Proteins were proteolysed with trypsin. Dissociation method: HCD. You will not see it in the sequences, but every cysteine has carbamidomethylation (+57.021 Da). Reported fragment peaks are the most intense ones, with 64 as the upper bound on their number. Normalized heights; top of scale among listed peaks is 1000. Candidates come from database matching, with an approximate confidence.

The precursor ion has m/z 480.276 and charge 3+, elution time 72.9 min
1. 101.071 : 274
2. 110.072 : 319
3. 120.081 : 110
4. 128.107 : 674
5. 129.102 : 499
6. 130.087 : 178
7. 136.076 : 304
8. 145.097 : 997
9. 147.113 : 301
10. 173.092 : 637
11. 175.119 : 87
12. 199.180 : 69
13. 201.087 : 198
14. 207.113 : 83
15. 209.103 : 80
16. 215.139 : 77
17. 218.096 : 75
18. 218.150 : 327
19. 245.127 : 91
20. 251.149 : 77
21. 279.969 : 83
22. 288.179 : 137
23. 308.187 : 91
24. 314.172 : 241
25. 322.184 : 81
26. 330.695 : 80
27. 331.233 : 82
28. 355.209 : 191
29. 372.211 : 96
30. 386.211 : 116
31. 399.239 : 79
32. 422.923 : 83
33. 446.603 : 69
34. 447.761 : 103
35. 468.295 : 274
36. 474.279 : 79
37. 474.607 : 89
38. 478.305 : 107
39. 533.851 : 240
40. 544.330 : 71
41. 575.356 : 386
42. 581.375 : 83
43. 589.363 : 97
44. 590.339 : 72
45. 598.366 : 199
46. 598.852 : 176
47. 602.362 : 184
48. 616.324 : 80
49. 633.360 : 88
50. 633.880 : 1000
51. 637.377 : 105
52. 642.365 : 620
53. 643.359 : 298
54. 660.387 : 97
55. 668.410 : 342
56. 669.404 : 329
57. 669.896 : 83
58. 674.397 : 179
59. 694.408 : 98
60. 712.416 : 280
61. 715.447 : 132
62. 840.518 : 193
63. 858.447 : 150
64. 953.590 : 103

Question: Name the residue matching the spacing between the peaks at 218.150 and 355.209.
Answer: That is a gap of 137.059, so it matches histidine (H) (residue mass 137.059).

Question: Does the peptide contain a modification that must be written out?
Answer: Yes, list acetylation on the N-terminus.

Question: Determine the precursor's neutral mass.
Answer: 1437.806 Da, which is the difference m/z − 1.00728 multiplied by 3.

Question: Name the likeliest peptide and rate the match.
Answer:
- [+42.0106]-LSRPFQSIIHAK 99%

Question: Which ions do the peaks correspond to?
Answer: [(101.071, "Imm-Q"), (110.072, "Imm-H"), (120.081, "Imm-F"), (128.107, "a1+"), (129.102, "y1-H2O+"), (130.087, "y1-NH3+"), (147.113, "y1+"), (215.139, "a2+"), (218.150, "y2+"), (322.184, "b5++"), (355.209, "y3+"), (386.211, "b6++"), (399.239, "b3+"), (468.295, "y4+"), (474.279, "prec-H2O+++"), (474.607, "prec-NH3+++"), (581.375, "y5+"), (590.339, "y10-NH3++"), (598.852, "y10++"), (633.360, "y11-H2O++"), (642.365, "y11++"), (643.359, "b5+"), (668.410, "y6+"), (858.447, "b7+")]

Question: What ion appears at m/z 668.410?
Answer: The m/z 668.410 peak is y6+, meaning the last 6 residues (SIIHAK), charge 1+.

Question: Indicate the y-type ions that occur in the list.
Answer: y1, y2, y3, y4, y5, y6, y10 and y11.

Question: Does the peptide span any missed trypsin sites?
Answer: No site was missed.